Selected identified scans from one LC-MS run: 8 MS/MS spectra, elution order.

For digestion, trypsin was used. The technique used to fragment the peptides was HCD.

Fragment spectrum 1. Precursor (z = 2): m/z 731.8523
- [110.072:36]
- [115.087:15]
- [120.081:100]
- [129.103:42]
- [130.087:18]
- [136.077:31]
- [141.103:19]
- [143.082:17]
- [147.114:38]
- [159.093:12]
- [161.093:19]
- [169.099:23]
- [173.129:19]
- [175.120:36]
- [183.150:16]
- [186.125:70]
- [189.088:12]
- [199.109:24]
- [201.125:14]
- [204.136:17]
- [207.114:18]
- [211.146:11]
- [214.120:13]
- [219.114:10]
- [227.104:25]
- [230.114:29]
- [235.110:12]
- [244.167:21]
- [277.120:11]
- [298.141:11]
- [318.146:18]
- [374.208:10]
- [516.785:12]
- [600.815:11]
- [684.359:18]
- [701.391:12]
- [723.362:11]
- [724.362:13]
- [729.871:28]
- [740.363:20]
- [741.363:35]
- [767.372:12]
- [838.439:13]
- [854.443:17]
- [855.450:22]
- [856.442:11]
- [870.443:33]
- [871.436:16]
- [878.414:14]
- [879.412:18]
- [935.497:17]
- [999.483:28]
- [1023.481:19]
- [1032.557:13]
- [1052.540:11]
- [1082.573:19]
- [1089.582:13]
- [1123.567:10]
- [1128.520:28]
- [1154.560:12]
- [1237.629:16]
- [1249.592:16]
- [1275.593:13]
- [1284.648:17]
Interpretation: NVPEANAYWDVGK
Match confidence: 90%
Share of listed intensity explained: 21%
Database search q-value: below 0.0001
Peak assignments:
- [110.072:36] = none
- [115.087:15] = none
- [120.081:100] = none
- [129.103:42] = y1-H2O+
- [130.087:18] = y1-NH3+
- [136.077:31] = Imm-Y
- [141.103:19] = none
- [143.082:17] = none
- [147.114:38] = y1+
- [159.093:12] = Imm-W
- [161.093:19] = none
- [169.099:23] = none
- [173.129:19] = none
- [175.120:36] = none
- [183.150:16] = none
- [186.125:70] = a2+
- [189.088:12] = none
- [199.109:24] = none
- [201.125:14] = none
- [204.136:17] = y2+
- [207.114:18] = none
- [211.146:11] = none
- [214.120:13] = b2+
- [219.114:10] = none
- [227.104:25] = none
- [230.114:29] = none
- [235.110:12] = none
- [244.167:21] = none
- [277.120:11] = none
- [298.141:11] = none
- [318.146:18] = none
- [374.208:10] = none
- [516.785:12] = none
- [600.815:11] = none
- [684.359:18] = none
- [701.391:12] = none
- [723.362:11] = none
- [724.362:13] = none
- [729.871:28] = none
- [740.363:20] = none
- [741.363:35] = none
- [767.372:12] = y6+
- [838.439:13] = none
- [854.443:17] = none
- [855.450:22] = none
- [856.442:11] = none
- [870.443:33] = none
- [871.436:16] = none
- [878.414:14] = none
- [879.412:18] = none
- [935.497:17] = none
- [999.483:28] = none
- [1023.481:19] = none
- [1032.557:13] = none
- [1052.540:11] = none
- [1082.573:19] = none
- [1089.582:13] = none
- [1123.567:10] = none
- [1128.520:28] = none
- [1154.560:12] = none
- [1237.629:16] = none
- [1249.592:16] = y11+
- [1275.593:13] = none
- [1284.648:17] = none

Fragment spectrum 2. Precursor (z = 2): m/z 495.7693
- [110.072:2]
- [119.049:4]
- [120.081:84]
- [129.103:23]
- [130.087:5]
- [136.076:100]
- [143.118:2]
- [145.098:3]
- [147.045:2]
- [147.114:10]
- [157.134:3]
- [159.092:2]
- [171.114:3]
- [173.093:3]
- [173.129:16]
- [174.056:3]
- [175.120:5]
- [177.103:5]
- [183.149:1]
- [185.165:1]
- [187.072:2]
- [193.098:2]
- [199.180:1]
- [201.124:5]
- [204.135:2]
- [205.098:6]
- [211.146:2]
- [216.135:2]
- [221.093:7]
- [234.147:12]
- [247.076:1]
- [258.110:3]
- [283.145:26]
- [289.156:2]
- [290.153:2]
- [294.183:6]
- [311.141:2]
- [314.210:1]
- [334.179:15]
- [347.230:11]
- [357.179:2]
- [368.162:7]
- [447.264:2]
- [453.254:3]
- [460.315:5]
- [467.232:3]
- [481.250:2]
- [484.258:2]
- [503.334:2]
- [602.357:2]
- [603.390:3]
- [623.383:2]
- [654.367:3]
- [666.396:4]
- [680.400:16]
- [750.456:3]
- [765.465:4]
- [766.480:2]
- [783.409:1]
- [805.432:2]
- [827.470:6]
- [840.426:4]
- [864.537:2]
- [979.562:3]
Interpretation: YFGYLLSK
Match confidence: 99%
Share of listed intensity explained: 75%
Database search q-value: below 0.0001
Peak assignments:
- [110.072:2] = none
- [119.049:4] = none
- [120.081:84] = Imm-F
- [129.103:23] = y1-H2O+
- [130.087:5] = y1-NH3+
- [136.076:100] = Imm-Y
- [143.118:2] = none
- [145.098:3] = none
- [147.045:2] = none
- [147.114:10] = y1+
- [157.134:3] = none
- [159.092:2] = none
- [171.114:3] = none
- [173.093:3] = none
- [173.129:16] = none
- [174.056:3] = none
- [175.120:5] = none
- [177.103:5] = int(FG-CO)
- [183.149:1] = none
- [185.165:1] = none
- [187.072:2] = none
- [193.098:2] = int(GY-CO)
- [199.180:1] = none
- [201.124:5] = none
- [204.135:2] = none
- [205.098:6] = int(FG)
- [211.146:2] = none
- [216.135:2] = y2-H2O+
- [221.093:7] = int(GY)
- [234.147:12] = y2+
- [247.076:1] = none
- [258.110:3] = none
- [283.145:26] = a2+
- [289.156:2] = none
- [290.153:2] = none
- [294.183:6] = none
- [311.141:2] = b2+
- [314.210:1] = int(LLS)
- [334.179:15] = int(GYL)
- [347.230:11] = y3+
- [357.179:2] = none
- [368.162:7] = b3+
- [447.264:2] = int(GYLL)
- [453.254:3] = none
- [460.315:5] = y4+
- [467.232:3] = none
- [481.250:2] = int(FGYL)
- [484.258:2] = none
- [503.334:2] = none
- [602.357:2] = none
- [603.390:3] = none
- [623.383:2] = y5+
- [654.367:3] = none
- [666.396:4] = none
- [680.400:16] = y6+
- [750.456:3] = none
- [765.465:4] = none
- [766.480:2] = none
- [783.409:1] = none
- [805.432:2] = none
- [827.470:6] = y7+
- [840.426:4] = none
- [864.537:2] = none
- [979.562:3] = none
Probable co-eluting peptide: TVTAMDVVYSLKR (3+, m/z 494.94): 175.120 -> y1+, 201.124 -> b2+, 503.334 -> y4+, 666.396 -> y5+, 765.465 -> y6+, 864.537 -> y7+, 979.562 -> y8+

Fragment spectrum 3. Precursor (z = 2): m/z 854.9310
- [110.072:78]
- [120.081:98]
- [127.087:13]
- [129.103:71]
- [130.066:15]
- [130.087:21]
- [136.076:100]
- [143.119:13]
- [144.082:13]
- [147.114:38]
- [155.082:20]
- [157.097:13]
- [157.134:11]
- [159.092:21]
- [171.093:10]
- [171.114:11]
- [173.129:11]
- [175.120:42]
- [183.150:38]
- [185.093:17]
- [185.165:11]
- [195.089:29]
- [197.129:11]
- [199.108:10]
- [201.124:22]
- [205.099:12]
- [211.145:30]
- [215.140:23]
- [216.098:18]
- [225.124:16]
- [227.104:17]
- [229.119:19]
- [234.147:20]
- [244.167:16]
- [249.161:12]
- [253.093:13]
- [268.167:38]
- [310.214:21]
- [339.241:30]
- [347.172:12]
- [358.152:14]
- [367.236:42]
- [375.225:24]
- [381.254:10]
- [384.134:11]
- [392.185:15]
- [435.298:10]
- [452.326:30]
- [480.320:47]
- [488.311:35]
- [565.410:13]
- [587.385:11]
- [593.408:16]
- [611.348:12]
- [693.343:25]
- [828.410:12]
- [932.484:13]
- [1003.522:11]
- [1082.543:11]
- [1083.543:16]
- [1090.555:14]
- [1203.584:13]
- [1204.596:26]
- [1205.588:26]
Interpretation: DLYINSAAQIDVSGSR
Match confidence: 90%
Share of listed intensity explained: 18%
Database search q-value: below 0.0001
Peak assignments:
- [110.072:78] = none
- [120.081:98] = none
- [127.087:13] = none
- [129.103:71] = none
- [130.066:15] = none
- [130.087:21] = none
- [136.076:100] = Imm-Y
- [143.119:13] = none
- [144.082:13] = none
- [147.114:38] = none
- [155.082:20] = none
- [157.097:13] = none
- [157.134:11] = none
- [159.092:21] = none
- [171.093:10] = none
- [171.114:11] = none
- [173.129:11] = none
- [175.120:42] = y1+
- [183.150:38] = none
- [185.093:17] = none
- [185.165:11] = none
- [195.089:29] = none
- [197.129:11] = none
- [199.108:10] = none
- [201.124:22] = a2+
- [205.099:12] = none
- [211.145:30] = none
- [215.140:23] = none
- [216.098:18] = none
- [225.124:16] = none
- [227.104:17] = none
- [229.119:19] = b2+
- [234.147:20] = none
- [244.167:16] = none
- [249.161:12] = none
- [253.093:13] = none
- [268.167:38] = none
- [310.214:21] = none
- [339.241:30] = none
- [347.172:12] = none
- [358.152:14] = none
- [367.236:42] = none
- [375.225:24] = none
- [381.254:10] = none
- [384.134:11] = none
- [392.185:15] = b3+
- [435.298:10] = none
- [452.326:30] = none
- [480.320:47] = none
- [488.311:35] = none
- [565.410:13] = none
- [587.385:11] = none
- [593.408:16] = none
- [611.348:12] = none
- [693.343:25] = none
- [828.410:12] = none
- [932.484:13] = y9+
- [1003.522:11] = y10+
- [1082.543:11] = none
- [1083.543:16] = none
- [1090.555:14] = y11+
- [1203.584:13] = none
- [1204.596:26] = b11+
- [1205.588:26] = none

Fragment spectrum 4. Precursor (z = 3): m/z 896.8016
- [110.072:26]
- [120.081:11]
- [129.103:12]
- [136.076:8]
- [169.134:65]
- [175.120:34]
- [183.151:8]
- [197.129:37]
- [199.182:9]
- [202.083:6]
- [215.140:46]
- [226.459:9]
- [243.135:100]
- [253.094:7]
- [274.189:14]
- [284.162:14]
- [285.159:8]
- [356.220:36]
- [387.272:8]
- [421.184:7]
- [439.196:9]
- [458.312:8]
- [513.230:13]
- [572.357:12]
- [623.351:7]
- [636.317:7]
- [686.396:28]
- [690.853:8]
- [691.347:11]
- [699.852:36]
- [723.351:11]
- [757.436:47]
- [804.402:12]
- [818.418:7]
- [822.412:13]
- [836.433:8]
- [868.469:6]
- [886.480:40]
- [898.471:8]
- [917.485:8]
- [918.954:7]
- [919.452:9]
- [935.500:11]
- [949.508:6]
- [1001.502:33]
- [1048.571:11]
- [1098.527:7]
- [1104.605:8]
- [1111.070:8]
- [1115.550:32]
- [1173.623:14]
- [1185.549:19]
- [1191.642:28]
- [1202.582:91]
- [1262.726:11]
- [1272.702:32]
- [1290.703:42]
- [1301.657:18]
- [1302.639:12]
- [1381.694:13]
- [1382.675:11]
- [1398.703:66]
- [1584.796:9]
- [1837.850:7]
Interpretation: LEIIGNLVHDSVPVSNDEANNAIVR
Match confidence: 99%
Share of listed intensity explained: 83%
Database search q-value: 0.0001
Peak assignments:
- [110.072:26] = Imm-H
- [120.081:11] = none
- [129.103:12] = none
- [136.076:8] = none
- [169.134:65] = int(VP-CO)
- [175.120:34] = y1+
- [183.151:8] = none
- [197.129:37] = int(VP)
- [199.182:9] = none
- [202.083:6] = int(SN)
- [215.140:46] = a2+
- [226.459:9] = none
- [243.135:100] = b2+
- [253.094:7] = int(HD)
- [274.189:14] = y2+
- [284.162:14] = int(SVP)
- [285.159:8] = int(IGN)
- [356.220:36] = b3+
- [387.272:8] = y3+
- [421.184:7] = none
- [439.196:9] = int(VHDS)
- [458.312:8] = y4+
- [513.230:13] = int(PVSND)
- [572.357:12] = y5+
- [623.351:7] = b6-NH3+
- [636.317:7] = none
- [686.396:28] = y6+
- [690.853:8] = y13-H2O++
- [691.347:11] = y13-NH3++
- [699.852:36] = y13++
- [723.351:11] = none
- [757.436:47] = y7+
- [804.402:12] = none
- [818.418:7] = none
- [822.412:13] = none
- [836.433:8] = none
- [868.469:6] = y8-H2O+
- [886.480:40] = y8+
- [898.471:8] = none
- [917.485:8] = none
- [918.954:7] = y17++
- [919.452:9] = y17++ iso1
- [935.500:11] = none
- [949.508:6] = none
- [1001.502:33] = y9+
- [1048.571:11] = none
- [1098.527:7] = y10-NH3+
- [1104.605:8] = b10+
- [1111.070:8] = none
- [1115.550:32] = y10+
- [1173.623:14] = b11-H2O+
- [1185.549:19] = y11-NH3+
- [1191.642:28] = b11+
- [1202.582:91] = y11+
- [1262.726:11] = none
- [1272.702:32] = b12-H2O+
- [1290.703:42] = b12+
- [1301.657:18] = y12+
- [1302.639:12] = none
- [1381.694:13] = y13-NH3+
- [1382.675:11] = none
- [1398.703:66] = y13+
- [1584.796:9] = y15+
- [1837.850:7] = none

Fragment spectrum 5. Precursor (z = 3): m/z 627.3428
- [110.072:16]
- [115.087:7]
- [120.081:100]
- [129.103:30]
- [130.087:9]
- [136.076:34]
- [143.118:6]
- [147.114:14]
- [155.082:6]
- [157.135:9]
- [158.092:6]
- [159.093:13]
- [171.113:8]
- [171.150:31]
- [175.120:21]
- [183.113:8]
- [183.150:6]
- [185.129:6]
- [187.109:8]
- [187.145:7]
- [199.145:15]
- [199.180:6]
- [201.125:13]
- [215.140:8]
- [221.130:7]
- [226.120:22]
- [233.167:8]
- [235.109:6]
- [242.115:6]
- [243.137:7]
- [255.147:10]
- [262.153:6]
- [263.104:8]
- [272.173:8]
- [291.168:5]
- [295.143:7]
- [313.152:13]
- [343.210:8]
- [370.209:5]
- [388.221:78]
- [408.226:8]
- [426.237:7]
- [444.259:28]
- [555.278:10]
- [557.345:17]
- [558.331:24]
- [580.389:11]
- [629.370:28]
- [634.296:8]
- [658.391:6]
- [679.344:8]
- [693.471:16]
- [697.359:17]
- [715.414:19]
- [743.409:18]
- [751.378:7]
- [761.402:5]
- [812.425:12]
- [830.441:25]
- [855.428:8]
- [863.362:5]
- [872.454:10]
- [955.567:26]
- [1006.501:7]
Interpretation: VVPQSIEAALENAGLPGSK
Match confidence: 90%
Share of listed intensity explained: 35%
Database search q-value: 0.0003
Peak assignments:
- [110.072:16] = none
- [115.087:7] = none
- [120.081:100] = none
- [129.103:30] = y1-H2O+
- [130.087:9] = y1-NH3+
- [136.076:34] = none
- [143.118:6] = none
- [147.114:14] = y1+
- [155.082:6] = none
- [157.135:9] = none
- [158.092:6] = none
- [159.093:13] = none
- [171.113:8] = none
- [171.150:31] = a2+
- [175.120:21] = none
- [183.113:8] = none
- [183.150:6] = none
- [185.129:6] = none
- [187.109:8] = none
- [187.145:7] = none
- [199.145:15] = b2+
- [199.180:6] = none
- [201.125:13] = none
- [215.140:8] = none
- [221.130:7] = none
- [226.120:22] = none
- [233.167:8] = none
- [235.109:6] = none
- [242.115:6] = int(PGS)
- [243.137:7] = none
- [255.147:10] = none
- [262.153:6] = none
- [263.104:8] = none
- [272.173:8] = none
- [291.168:5] = y3+
- [295.143:7] = int(PQS-H2O)
- [313.152:13] = int(PQS)
- [343.210:8] = none
- [370.209:5] = y4-H2O+
- [388.221:78] = y4+
- [408.226:8] = none
- [426.237:7] = int(PQSI)
- [444.259:28] = none
- [555.278:10] = int(PQSIE)
- [557.345:17] = none
- [558.331:24] = y6+
- [580.389:11] = none
- [629.370:28] = y7+
- [634.296:8] = none
- [658.391:6] = none
- [679.344:8] = none
- [693.471:16] = none
- [697.359:17] = none
- [715.414:19] = none
- [743.409:18] = y8+
- [751.378:7] = none
- [761.402:5] = none
- [812.425:12] = none
- [830.441:25] = none
- [855.428:8] = y9-NH3+
- [863.362:5] = none
- [872.454:10] = y9+
- [955.567:26] = none
- [1006.501:7] = none

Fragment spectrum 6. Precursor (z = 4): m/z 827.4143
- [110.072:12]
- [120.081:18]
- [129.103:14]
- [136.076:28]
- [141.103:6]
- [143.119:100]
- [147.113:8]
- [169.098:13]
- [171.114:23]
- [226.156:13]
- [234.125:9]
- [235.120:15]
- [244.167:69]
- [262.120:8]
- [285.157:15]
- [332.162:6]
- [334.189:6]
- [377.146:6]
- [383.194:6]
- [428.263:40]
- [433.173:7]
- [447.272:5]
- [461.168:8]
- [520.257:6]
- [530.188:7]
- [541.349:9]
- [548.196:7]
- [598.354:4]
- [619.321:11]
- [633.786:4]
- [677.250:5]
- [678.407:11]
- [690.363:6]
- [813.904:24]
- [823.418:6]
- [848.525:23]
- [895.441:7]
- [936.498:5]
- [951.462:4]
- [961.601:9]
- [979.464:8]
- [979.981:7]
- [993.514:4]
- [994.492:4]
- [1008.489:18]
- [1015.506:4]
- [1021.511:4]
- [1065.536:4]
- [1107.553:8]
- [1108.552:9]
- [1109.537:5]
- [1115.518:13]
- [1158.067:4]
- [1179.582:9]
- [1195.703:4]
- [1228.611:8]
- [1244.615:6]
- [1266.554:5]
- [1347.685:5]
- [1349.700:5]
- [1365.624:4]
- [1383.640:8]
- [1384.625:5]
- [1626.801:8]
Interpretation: GINFDLPHVIGDAPAYPGVEHVGGDMFASVPK
Match confidence: 90%
Share of listed intensity explained: 66%
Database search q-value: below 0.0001
Peak assignments:
- [110.072:12] = Imm-H
- [120.081:18] = Imm-F
- [129.103:14] = y1-H2O+
- [136.076:28] = Imm-Y
- [141.103:6] = int(AP-CO)
- [143.119:100] = a2+
- [147.113:8] = y1+
- [169.098:13] = int(AP)
- [171.114:23] = b2+
- [226.156:13] = y2-H2O+
- [234.125:9] = int(NF-CO)
- [235.120:15] = int(PH)
- [244.167:69] = y2+
- [262.120:8] = int(NF)
- [285.157:15] = b3+
- [332.162:6] = int(PAY)
- [334.189:6] = int(PHV)
- [377.146:6] = int(NFD)
- [383.194:6] = int(PGVE)
- [428.263:40] = none
- [433.173:7] = none
- [447.272:5] = int(LPHV)
- [461.168:8] = none
- [520.257:6] = int(PGVEH)
- [530.188:7] = none
- [541.349:9] = none
- [548.196:7] = none
- [598.354:4] = none
- [619.321:11] = int(PHVIGD)
- [633.786:4] = none
- [677.250:5] = none
- [678.407:11] = none
- [690.363:6] = none
- [813.904:24] = y16++
- [823.418:6] = none
- [848.525:23] = none
- [895.441:7] = y17++
- [936.498:5] = none
- [951.462:4] = y9+
- [961.601:9] = none
- [979.464:8] = none
- [979.981:7] = none
- [993.514:4] = b9+
- [994.492:4] = none
- [1008.489:18] = y10+
- [1015.506:4] = none
- [1021.511:4] = none
- [1065.536:4] = none
- [1107.553:8] = y11+
- [1108.552:9] = y11+ iso1
- [1109.537:5] = none
- [1115.518:13] = none
- [1158.067:4] = none
- [1179.582:9] = none
- [1195.703:4] = none
- [1228.611:8] = none
- [1244.615:6] = y12+
- [1266.554:5] = none
- [1347.685:5] = none
- [1349.700:5] = b13+
- [1365.624:4] = none
- [1383.640:8] = none
- [1384.625:5] = none
- [1626.801:8] = y16+

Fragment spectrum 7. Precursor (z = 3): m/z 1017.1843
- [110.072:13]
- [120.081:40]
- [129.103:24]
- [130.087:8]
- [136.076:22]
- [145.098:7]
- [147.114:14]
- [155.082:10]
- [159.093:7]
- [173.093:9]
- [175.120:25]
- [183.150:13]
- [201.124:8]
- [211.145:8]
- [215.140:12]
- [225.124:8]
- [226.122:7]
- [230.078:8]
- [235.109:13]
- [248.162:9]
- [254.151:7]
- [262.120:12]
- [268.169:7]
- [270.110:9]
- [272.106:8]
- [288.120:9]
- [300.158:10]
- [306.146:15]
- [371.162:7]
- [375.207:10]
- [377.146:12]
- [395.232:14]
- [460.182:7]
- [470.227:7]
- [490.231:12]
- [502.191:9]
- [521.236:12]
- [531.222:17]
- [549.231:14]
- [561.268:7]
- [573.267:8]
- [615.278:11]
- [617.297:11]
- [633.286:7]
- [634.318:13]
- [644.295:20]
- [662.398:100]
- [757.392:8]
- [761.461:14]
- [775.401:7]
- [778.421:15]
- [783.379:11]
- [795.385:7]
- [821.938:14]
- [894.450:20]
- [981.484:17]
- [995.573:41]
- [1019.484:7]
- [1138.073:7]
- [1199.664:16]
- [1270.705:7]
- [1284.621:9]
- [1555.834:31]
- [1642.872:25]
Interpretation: ATDGGFLITEGTMISPTSAGFPHVPGIFTK
Match confidence: 90%
Share of listed intensity explained: 53%
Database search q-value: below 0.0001
Peak assignments:
- [110.072:13] = Imm-H
- [120.081:40] = Imm-F
- [129.103:24] = y1-H2O+
- [130.087:8] = y1-NH3+
- [136.076:22] = none
- [145.098:7] = a2+
- [147.114:14] = y1+
- [155.082:10] = b2-H2O+
- [159.093:7] = none
- [173.093:9] = b2+
- [175.120:25] = none
- [183.150:13] = none
- [201.124:8] = int(IS)
- [211.145:8] = none
- [215.140:12] = int(IT)
- [225.124:8] = none
- [226.122:7] = none
- [230.078:8] = int(DGG)
- [235.109:13] = none
- [248.162:9] = y2+
- [254.151:7] = int(VPG)
- [262.120:12] = int(GGF)
- [268.169:7] = int(PGI)
- [270.110:9] = b3-H2O+
- [272.106:8] = none
- [288.120:9] = b3+
- [300.158:10] = none
- [306.146:15] = none
- [371.162:7] = none
- [375.207:10] = int(GGFL)
- [377.146:12] = int(DGGF)
- [395.232:14] = y3+
- [460.182:7] = none
- [470.227:7] = none
- [490.231:12] = none
- [502.191:9] = none
- [521.236:12] = a6+
- [531.222:17] = b6-H2O+
- [549.231:14] = b6+
- [561.268:7] = int(PTSAGF)
- [573.267:8] = none
- [615.278:11] = none
- [617.297:11] = none
- [633.286:7] = none
- [634.318:13] = none
- [644.295:20] = none
- [662.398:100] = none
- [757.392:8] = b8-H2O+
- [761.461:14] = y7+
- [775.401:7] = b8+
- [778.421:15] = y15++
- [783.379:11] = none
- [795.385:7] = none
- [821.938:14] = y16++
- [894.450:20] = none
- [981.484:17] = none
- [995.573:41] = y9+
- [1019.484:7] = none
- [1138.073:7] = y22++
- [1199.664:16] = y11+
- [1270.705:7] = y12+
- [1284.621:9] = none
- [1555.834:31] = y15+
- [1642.872:25] = y16+

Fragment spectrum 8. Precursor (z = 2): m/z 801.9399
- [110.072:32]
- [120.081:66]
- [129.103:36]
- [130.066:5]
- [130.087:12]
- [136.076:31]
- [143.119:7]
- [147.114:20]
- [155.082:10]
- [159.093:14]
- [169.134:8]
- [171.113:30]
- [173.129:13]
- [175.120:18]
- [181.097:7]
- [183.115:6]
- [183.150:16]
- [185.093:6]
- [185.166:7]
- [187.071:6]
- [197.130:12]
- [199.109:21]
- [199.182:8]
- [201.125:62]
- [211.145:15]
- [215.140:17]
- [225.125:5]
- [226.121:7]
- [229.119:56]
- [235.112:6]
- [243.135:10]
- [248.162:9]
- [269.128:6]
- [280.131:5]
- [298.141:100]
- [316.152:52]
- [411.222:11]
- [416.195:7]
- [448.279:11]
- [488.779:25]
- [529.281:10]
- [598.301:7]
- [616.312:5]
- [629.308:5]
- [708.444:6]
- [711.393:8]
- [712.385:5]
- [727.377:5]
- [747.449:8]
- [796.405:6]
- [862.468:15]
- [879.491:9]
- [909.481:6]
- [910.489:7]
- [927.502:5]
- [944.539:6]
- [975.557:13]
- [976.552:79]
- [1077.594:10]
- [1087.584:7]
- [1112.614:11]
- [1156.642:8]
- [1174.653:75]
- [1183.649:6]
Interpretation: DLSLPTPGNFLSITK
Match confidence: 99%
Share of listed intensity explained: 73%
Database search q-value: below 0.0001
Peak assignments:
- [110.072:32] = none
- [120.081:66] = Imm-F
- [129.103:36] = y1-H2O+
- [130.066:5] = none
- [130.087:12] = y1-NH3+
- [136.076:31] = none
- [143.119:7] = none
- [147.114:20] = y1+
- [155.082:10] = int(PG)
- [159.093:14] = none
- [169.134:8] = none
- [171.113:30] = int(PT-CO)
- [173.129:13] = none
- [175.120:18] = none
- [181.097:7] = int(PT-H2O)
- [183.115:6] = none
- [183.150:16] = int(LP-CO)
- [185.093:6] = none
- [185.166:7] = none
- [187.071:6] = none
- [197.130:12] = int(IT-H2O)
- [199.109:21] = int(PT)
- [199.182:8] = none
- [201.125:62] = a2+
- [211.145:15] = int(LP)
- [215.140:17] = int(IT)
- [225.125:5] = none
- [226.121:7] = none
- [229.119:56] = b2+
- [235.112:6] = none
- [243.135:10] = none
- [248.162:9] = y2+
- [269.128:6] = int(PGN)
- [280.131:5] = none
- [298.141:100] = b3-H2O+
- [316.152:52] = b3+
- [411.222:11] = b4-H2O+
- [416.195:7] = int(PGNF)
- [448.279:11] = y4+
- [488.779:25] = y9++
- [529.281:10] = int(PGNFL)
- [598.301:7] = none
- [616.312:5] = int(PGNFLS)
- [629.308:5] = none
- [708.444:6] = none
- [711.393:8] = none
- [712.385:5] = none
- [727.377:5] = none
- [747.449:8] = none
- [796.405:6] = none
- [862.468:15] = y8-NH3+
- [879.491:9] = y8+
- [909.481:6] = none
- [910.489:7] = none
- [927.502:5] = none
- [944.539:6] = none
- [975.557:13] = none
- [976.552:79] = y9+
- [1077.594:10] = y10+
- [1087.584:7] = none
- [1112.614:11] = none
- [1156.642:8] = y11-H2O+
- [1174.653:75] = y11+
- [1183.649:6] = none